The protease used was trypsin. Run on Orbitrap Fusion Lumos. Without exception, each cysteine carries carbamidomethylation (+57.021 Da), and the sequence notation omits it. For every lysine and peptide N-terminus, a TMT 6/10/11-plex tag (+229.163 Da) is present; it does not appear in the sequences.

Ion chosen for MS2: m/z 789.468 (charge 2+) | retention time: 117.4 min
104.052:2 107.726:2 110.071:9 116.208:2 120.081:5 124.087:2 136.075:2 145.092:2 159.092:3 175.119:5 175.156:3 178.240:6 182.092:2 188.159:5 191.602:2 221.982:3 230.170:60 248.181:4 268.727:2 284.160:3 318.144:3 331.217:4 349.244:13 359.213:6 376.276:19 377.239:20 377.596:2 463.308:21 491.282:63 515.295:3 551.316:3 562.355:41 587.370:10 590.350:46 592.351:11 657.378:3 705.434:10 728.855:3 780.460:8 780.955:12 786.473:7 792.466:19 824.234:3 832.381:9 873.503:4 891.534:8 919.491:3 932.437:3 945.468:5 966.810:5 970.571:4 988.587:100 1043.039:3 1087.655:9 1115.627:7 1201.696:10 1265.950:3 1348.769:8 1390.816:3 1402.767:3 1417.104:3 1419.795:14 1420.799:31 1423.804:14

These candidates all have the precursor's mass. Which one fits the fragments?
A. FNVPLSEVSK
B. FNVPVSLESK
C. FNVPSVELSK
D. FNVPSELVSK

Candidate B, FNVPVSLESK.

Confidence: 0.99
Peak assignments: {"376.276": "y_1", "463.308": "y_2", "592.351": "y_3", "705.434": "y_4", "792.466": "y_5", "891.534": "y_6", "988.587": "y_7", "1087.655": "y_8", "1201.696": "y_9", "377.239": "b_1", "491.282": "b_2", "590.350": "b_3", "786.473": "b_5", "873.503": "b_6", "1115.627": "b_8", "970.571": "y_7-H2O", "349.244": "a_1", "562.355": "a_3", "780.460": "p-H2O 2+", "780.955": "p-NH3 2+", "284.160": "internal PVS", "120.081": "immonium F", "230.170": "intact tag"}